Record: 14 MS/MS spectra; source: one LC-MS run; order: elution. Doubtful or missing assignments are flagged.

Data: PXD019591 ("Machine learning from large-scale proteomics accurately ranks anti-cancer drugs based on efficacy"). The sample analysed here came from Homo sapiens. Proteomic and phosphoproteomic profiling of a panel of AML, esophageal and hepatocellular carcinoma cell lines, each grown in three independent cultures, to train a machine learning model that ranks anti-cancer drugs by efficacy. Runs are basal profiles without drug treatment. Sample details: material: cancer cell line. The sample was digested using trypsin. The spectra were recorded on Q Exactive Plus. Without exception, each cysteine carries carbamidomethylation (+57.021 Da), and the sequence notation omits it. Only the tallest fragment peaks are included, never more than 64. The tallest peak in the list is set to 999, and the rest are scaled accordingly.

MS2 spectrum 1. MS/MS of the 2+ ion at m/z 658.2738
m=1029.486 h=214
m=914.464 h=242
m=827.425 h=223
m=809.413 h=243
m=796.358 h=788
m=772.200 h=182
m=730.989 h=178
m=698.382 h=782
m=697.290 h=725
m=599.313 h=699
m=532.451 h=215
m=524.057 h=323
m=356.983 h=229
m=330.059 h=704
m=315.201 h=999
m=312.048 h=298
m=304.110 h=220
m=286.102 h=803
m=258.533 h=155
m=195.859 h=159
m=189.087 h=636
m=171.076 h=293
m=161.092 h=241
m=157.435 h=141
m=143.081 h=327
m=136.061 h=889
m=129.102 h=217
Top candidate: STDSEVSQS(ph)PAK
Match confidence: strong
Calculated mass: 1314.5341 Da; Order not fixed by the main ion series: S1-T2, S4-E5, S7-S9, P10-K12
Fragment assignments:
315.201: y3
697.290: y6
796.358: y7
189.087: b2
304.110: b3
129.102: y1-18
599.313: y6-98
698.382: y7-98
827.425: y8-98
1029.486: y10-98
171.076: b2-18
286.102: b3-18
161.092: a2

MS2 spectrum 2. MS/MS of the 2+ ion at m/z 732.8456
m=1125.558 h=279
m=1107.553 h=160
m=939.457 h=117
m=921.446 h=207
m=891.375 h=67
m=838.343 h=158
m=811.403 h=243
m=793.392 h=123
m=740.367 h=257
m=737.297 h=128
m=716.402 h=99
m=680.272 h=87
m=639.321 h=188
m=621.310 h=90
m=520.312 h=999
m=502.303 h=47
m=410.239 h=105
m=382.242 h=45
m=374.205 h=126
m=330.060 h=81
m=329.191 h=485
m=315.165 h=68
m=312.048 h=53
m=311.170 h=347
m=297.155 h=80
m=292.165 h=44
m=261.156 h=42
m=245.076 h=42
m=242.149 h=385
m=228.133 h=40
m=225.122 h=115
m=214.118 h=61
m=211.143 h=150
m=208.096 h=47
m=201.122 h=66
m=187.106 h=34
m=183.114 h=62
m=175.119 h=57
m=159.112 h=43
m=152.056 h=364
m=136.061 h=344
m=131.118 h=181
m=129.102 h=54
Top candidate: LQSVQATGPSS(ph)PGR
Match confidence: strong
Also possible: LQSVQATGPS(ph)SPGR - very weak
Calculated mass: 1463.6770 Da; Order not fixed by the main ion series: L1-Q2, S3-A6, P9-S11, P12-G13
Fragment assignments for the leading candidate:
175.119: y1
329.191: y3
680.272: y6
737.297: y7
838.343: y8
242.149: b2
639.321: y7-98
740.367: y8-98
811.403: y9-98
891.375: y9-18
939.457: y10-98
1125.558: y12-98
225.122: b2-17
311.170: b3-18
410.239: b4-18
159.112: int SV-28
187.106: int SV
228.133: int VQ
297.155: int QSV-18
315.165: int QSV

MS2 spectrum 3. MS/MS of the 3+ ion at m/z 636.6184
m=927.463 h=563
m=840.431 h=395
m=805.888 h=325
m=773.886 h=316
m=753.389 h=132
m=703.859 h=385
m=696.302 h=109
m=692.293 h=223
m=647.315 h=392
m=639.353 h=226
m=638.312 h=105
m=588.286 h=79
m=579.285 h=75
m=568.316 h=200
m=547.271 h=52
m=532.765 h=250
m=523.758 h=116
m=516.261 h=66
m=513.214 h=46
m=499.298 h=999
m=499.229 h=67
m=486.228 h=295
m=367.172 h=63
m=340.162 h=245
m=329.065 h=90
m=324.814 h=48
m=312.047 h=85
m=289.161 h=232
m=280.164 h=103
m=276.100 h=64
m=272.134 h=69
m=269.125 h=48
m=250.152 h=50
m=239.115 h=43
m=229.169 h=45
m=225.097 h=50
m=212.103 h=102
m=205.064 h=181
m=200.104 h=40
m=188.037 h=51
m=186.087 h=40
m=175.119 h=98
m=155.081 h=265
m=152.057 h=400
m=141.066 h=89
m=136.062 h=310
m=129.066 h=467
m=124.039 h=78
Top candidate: AGAGM(ox)ITQHSSNAS(ph)PINR
Match confidence: very strong
Calculated mass: 1906.8357 Da; Order not fixed by the main ion series: A1-G2, G4-I6, T7-S14, P15-I16
Fragment assignments:
175.119: y1
289.161: y2
499.298: y4
250.152: y4^2
696.302: y12^2
129.066: b2
200.104: b3
272.134: y2-17
568.316: y5-98
639.353: y6-98
840.431: y8-98
927.463: y9-98
532.765: y10-98^2
647.315: y12-98^2
703.859: y13-98^2
805.888: y15-98^2
239.115: b4-18
340.162: b5-64
499.229: b6-18
186.087: int NA
205.064: int GM(ox)
225.097: int HS
276.100: int AGM(ox)
367.172: int TQH

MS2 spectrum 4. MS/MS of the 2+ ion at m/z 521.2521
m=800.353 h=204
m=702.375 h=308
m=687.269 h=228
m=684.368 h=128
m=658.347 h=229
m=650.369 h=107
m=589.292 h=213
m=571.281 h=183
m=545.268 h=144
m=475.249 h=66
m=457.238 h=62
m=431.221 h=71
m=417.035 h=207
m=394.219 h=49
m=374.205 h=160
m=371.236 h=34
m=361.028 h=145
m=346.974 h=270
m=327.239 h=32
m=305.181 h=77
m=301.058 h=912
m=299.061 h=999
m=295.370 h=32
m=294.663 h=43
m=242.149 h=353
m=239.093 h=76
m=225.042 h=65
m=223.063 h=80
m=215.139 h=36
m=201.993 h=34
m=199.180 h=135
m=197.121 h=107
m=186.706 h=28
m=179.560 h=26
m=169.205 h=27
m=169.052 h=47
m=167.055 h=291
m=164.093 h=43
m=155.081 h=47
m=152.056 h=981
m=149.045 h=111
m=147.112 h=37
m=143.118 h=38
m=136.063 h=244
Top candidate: AGLLNTS(ph)GTK
Match confidence: strong
Also possible: AGLLNT(ph)SGTK - very weak; AGLLNTSGT(ph)K - very weak
Calculated mass: 1040.4903 Da; Order not fixed by the main ion series: A1-L3, N5-S7, G8-T9
Fragment assignments for the leading candidate:
147.112: y1
305.181: y3
687.269: y6
800.353: y7
242.149: b3
374.205: y4-98
475.249: y5-98
589.292: y6-98
702.375: y7-98

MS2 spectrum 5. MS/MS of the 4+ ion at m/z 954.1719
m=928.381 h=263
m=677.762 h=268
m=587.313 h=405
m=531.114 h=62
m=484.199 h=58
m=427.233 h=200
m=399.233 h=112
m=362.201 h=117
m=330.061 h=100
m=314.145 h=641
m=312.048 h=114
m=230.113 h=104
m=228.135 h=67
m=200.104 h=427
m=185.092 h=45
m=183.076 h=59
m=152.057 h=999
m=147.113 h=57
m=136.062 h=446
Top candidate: AQNLPDSSPTQNYISMHSSQNVQTQESSS(ph)PQSQK
Match confidence: weak
Also possible: AQNLPDSSPTQNYISMHSSQNVQTQES(ph)SSPQSQK - very weak; AQNLPDSSPTQNYISMHSSQNVQTQESS(ph)SPQSQK - very weak
Fragment assignments for the leading candidate:
147.113: y1
362.201: y3
587.313: y5
928.381: y8
200.104: b2
314.145: b3
427.233: b4
183.076: b2-17
399.233: a4
185.092: int SP
228.135: int NL
230.113: int TQ

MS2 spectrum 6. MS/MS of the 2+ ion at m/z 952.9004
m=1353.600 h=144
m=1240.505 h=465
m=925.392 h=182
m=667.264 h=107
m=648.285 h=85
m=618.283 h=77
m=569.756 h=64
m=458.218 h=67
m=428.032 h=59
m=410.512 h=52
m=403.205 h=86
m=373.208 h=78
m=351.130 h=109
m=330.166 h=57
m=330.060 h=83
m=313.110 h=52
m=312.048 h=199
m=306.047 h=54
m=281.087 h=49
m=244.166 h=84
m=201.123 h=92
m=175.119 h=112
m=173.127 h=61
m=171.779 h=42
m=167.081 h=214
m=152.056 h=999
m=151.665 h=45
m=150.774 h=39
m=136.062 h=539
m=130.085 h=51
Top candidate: IS(ph)PSSLSNNYNNMNNR
Match confidence: weak
Also possible: ISPS(ph)SLSNNYNNMNNR - very weak; ISPSS(ph)LSNNYNNMNNR - very weak
Fragment assignments for the leading candidate:
175.119: y1
403.205: y3
648.285: y5
925.392: y7
1240.505: y10
1353.600: y11
281.087: b2

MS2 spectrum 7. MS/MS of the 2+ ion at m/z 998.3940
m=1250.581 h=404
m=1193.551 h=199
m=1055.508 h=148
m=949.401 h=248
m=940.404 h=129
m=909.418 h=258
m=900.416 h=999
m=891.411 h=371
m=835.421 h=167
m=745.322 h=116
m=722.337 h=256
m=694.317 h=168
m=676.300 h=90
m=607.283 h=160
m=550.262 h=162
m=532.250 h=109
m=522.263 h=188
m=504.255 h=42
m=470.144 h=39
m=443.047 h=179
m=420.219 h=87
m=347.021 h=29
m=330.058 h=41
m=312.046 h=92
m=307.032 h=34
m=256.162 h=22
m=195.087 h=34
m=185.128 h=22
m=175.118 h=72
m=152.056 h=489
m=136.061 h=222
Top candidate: (pyro)-QSLTHGS(ph)S(ph)GYINSTGSTR
Match confidence: strong
Calculated mass: 1994.7772 Da; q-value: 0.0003; Order not fixed by the main ion series: Q1-H5, G9-Y10, N12-T14, G15-T17
Fragment assignments:
175.118: y1
420.219: y4
722.337: y7
835.421: y8
1055.508: y10
550.262: b5
607.283: b6
532.250: b5-18
676.300: b7-98
522.263: a5
949.401: parent-98^2

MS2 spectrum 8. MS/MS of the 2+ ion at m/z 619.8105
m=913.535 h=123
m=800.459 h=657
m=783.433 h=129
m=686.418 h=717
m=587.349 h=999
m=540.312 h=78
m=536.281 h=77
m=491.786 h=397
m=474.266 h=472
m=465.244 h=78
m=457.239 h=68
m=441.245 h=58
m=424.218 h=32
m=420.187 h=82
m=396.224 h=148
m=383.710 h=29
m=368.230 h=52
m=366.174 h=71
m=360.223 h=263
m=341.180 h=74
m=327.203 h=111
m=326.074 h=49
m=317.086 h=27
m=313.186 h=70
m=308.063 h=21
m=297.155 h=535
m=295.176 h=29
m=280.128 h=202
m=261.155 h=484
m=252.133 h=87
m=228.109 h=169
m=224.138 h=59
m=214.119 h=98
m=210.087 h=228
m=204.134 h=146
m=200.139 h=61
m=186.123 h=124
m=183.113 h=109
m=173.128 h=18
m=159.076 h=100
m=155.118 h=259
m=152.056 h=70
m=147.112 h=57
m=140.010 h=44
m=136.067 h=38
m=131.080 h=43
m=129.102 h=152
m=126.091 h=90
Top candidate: ASS(ph)LNVLNVGGK
Match confidence: strong
Calculated mass: 1237.6068 Da; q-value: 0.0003; Order not fixed by the main ion series: A1-S2
Fragment assignments:
147.112: y1
204.134: y2
261.155: y3
360.223: y4
474.266: y5
587.349: y6
686.418: y7
800.459: y8
913.535: y9
159.076: b2
326.074: b3
129.102: y1-18
186.123: y2-18
457.239: y5-17
783.433: y8-17
491.786: y10-98^2
308.063: b3-18
341.180: b4-98
131.080: a2
214.119: int NV
327.203: int LNV
441.245: int NVLN

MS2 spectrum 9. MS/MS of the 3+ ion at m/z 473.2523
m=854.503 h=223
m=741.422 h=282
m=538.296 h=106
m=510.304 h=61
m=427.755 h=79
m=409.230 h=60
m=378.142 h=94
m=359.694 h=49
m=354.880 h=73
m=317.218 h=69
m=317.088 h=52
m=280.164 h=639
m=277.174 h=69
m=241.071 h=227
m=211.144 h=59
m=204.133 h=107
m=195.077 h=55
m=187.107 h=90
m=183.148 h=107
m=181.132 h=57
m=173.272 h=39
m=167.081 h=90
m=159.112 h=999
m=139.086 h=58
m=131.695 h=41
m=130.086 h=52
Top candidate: SVS(ph)PLLSTHVLGK
Match confidence: strong
Also possible: S(ph)VSPLLSTHVLGK - very weak
Calculated mass: 1416.7378 Da; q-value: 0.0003; Order not fixed by the main ion series: S1-V2, S3-L5, S7-T8, H9-V10, G12-K13
Fragment assignments for the leading candidate:
204.133: y2
317.218: y3
159.112: y3^2
277.174: y5^2
741.422: y7
854.503: y8
427.755: y8^2
187.107: b2
130.086: y1-17
183.148: int PL-28
211.144: int PL
378.142: int S(ph)PL

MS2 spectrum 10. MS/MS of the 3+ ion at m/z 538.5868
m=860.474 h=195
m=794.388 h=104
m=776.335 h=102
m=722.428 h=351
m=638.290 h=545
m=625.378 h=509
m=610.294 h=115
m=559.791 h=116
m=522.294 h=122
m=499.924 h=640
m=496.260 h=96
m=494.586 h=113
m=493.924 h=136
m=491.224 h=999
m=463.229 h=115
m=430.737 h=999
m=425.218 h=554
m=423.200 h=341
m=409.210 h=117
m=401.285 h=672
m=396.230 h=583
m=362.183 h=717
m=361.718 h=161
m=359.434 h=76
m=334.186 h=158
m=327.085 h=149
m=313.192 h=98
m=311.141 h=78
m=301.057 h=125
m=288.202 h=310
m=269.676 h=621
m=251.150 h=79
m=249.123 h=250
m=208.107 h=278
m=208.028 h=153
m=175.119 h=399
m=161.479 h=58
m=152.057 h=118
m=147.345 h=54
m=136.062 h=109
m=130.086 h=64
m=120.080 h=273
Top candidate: (pyro)-QLHEFSS(ph)PSHLLR
Match confidence: strong
Calculated mass: 1612.7399 Da; Order not fixed by the main ion series: Q1-H3, S6-S7
Fragment assignments:
175.119: y1
288.202: y2
401.285: y3
269.676: y4^2
625.378: y5
313.192: y5^2
722.428: y6
361.718: y6^2
362.183: b3
491.224: b4
638.290: b5
396.230: y7-98^2
334.186: a3
463.229: a4
610.294: a5
251.150: int LH
120.080: immonium F

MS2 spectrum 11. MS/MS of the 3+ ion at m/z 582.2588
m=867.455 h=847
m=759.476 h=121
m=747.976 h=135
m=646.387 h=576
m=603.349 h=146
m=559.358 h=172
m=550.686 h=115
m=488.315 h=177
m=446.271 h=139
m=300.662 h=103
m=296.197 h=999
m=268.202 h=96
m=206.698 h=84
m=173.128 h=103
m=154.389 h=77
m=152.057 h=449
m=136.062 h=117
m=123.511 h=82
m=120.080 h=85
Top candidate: SGSES(ph)EEAELSLSLAR
Match confidence: very weak
Also possible: SGS(ph)ESEEAELSLSLAR - very weak; S(ph)GSESEEAELSLSLAR - very weak
Fragment assignments for the leading candidate:
446.271: y4
559.358: y5
646.387: y6
759.476: y7

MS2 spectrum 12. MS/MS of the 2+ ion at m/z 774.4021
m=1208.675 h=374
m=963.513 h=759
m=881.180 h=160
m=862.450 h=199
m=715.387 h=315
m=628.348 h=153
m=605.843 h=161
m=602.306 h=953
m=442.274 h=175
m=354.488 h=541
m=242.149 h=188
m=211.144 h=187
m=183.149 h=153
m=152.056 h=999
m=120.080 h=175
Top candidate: LQLS(ph)PLTLCPLGR
Match confidence: strong
Calculated mass: 1546.7943 Da; Order not fixed by the main ion series: L1-Q2, L3-T7, P10-R13
Fragment assignments:
442.274: y4
602.306: y5
715.387: y6
242.149: b2
1208.675: y11-98

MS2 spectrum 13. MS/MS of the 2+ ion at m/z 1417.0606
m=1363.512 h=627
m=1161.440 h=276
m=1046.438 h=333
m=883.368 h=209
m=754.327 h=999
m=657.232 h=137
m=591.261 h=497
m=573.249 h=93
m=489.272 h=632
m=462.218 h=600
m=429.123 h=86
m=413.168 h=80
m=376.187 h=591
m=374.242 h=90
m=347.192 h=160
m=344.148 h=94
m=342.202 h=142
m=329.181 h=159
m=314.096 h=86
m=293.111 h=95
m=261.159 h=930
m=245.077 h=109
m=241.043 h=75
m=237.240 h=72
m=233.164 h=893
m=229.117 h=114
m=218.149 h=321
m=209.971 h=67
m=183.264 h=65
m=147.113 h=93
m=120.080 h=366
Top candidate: IFLDLDT(ph)DDDLNSDDYEYEDEAK
Match confidence: moderate
Also possible: IFLDLDTDDDLNS(ph)DDYEYEDEAK - very weak
Fragment assignments for the leading candidate:
147.113: y1
218.149: y2
347.192: y3
462.218: y4
591.261: y5
754.327: y6
883.368: y7
1046.438: y8
1363.512: y11
261.159: b2
374.242: b3
489.272: b4
329.181: y3-18
573.249: y5-18
233.164: a2
229.117: int LD
245.077: int ED
293.111: int YE
342.202: int LDL
376.187: int FLD
120.080: immonium F

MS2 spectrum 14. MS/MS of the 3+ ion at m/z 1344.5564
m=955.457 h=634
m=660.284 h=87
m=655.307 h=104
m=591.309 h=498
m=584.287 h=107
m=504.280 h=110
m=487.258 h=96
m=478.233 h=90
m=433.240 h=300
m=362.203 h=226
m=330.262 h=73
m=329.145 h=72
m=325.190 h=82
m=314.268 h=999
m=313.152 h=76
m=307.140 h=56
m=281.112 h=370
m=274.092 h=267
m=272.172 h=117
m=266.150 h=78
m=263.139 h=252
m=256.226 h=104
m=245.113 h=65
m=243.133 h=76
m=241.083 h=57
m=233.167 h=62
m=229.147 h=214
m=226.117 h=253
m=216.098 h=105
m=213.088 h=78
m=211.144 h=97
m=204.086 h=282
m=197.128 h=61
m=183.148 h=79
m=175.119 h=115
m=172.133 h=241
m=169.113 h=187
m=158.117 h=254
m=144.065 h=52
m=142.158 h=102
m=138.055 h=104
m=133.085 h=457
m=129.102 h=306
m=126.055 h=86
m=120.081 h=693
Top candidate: SQSEESASAFSADDLMSIDLAEQMANDSDDS(ph)ISAATNK
Match confidence: very weak
Also possible: SQSEESASAFSADDLMSIDLAEQMANDS(ph)DDSISAATNK - very weak
Fragment assignments for the leading candidate:
362.203: y3
433.240: y4
504.280: y5
591.309: y6
216.098: b2
129.102: y1-18
660.284: y13-98^2
329.145: int AEQ
120.081: immonium F